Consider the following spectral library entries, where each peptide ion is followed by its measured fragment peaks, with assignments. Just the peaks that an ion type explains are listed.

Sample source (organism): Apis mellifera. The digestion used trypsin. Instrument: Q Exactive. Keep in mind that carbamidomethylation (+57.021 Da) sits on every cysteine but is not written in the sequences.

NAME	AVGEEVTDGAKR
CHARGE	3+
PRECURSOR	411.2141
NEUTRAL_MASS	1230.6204
MZ	Intensity	annotation
143.118	586	a2
171.112	144	b2
175.119	424	y1
216.138	76	y4 2+
298.103	60	int GEE-H2O
316.114	223	int GEE
429.230	82	y8-H2O 2+
431.272	530	y4
546.300	252	y5
629.334	65	y6-H2O
647.346	999	y6
746.414	445	y7
875.465	224	y8
$$$$
How sure: 99%

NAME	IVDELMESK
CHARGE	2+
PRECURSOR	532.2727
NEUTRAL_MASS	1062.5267
MZ	Intensity	annotation
129.102	999	y1-H2O
130.086	326	y1-NH3
147.113	481	y1
185.165	513	a2
213.159	135	b2
234.145	255	y2
345.178	137	y3-H2O
466.717	76	y8-H2O 2+
494.226	155	y4
851.382	562	y7
950.448	590	y8
$$$$
How sure: 98%

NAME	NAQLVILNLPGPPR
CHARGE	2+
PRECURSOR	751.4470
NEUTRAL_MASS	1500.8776
MZ	Intensity	annotation
175.119	66	y1
185.165	71	int LV-CO
186.088	97	b2
199.180	86	int IL-CO
200.103	26	int AQ
200.139	26	int LN-CO
213.159	97	int LV
227.175	27	int IL
228.134	26	int LN
242.150	29	int QL
297.119	74	b3-NH3
313.186	26	int AQL
314.145	416	b3
341.219	52	int QLV
352.198	32	y3-NH3
427.231	191	b4
506.273	91	y5-NH3
509.271	64	b5-NH3
523.297	507	y5
526.297	35	b5
622.353	27	b6-NH3
636.389	112	y6
863.508	503	y8
976.594	999	y9
1075.664	798	y10
1188.743	430	y11
$$$$
How sure: 99%